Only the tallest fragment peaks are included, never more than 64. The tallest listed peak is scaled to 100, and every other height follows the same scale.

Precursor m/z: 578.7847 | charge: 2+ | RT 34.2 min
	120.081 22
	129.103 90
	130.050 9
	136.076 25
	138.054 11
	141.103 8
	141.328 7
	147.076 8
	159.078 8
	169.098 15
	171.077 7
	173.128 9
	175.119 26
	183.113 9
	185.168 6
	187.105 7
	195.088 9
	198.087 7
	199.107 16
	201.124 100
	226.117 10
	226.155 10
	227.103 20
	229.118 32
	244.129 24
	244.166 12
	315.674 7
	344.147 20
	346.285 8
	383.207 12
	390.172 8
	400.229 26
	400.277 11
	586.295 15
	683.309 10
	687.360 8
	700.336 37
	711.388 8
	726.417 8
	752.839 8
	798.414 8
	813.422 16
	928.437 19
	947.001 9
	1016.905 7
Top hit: DIDINGEPAGR, almost certain
Mods: none
Calculated mass: 1155.5520 Da
From protein: Peptidyl-prolyl cis-trans isomerase (ALT_2019, A0AAN4PEK9)
Observed mass: 1155.555 Da
Termini: one end was not made by the enzyme
Residues the ladder does not order: D1-I2, G6-E7, P8-G10
Fragment matches: internal-PA-CO = 141.10; internal-PA = 169.10; y1 = 175.12; internal-EP-CO = 199.11; a2 = 201.12; internal-PAG = 226.12; internal-EP = 227.10; b2 = 229.12; b3 = 344.15; y4-NH3 = 383.21; y4 = 400.23; y6 = 586.30; y7-NH3 = 683.31; y7 = 700.34; y8 = 813.42

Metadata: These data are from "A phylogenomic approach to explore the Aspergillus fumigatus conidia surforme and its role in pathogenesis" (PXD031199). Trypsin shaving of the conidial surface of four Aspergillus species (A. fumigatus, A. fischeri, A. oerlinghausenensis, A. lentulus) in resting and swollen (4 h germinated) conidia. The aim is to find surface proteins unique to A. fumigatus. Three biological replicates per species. The sample: material: conidial surface peptides (trypsin shaving); medium: potato dextrose agar. The proteins were cleaved with trypsin. Instrument | Q Exactive HF.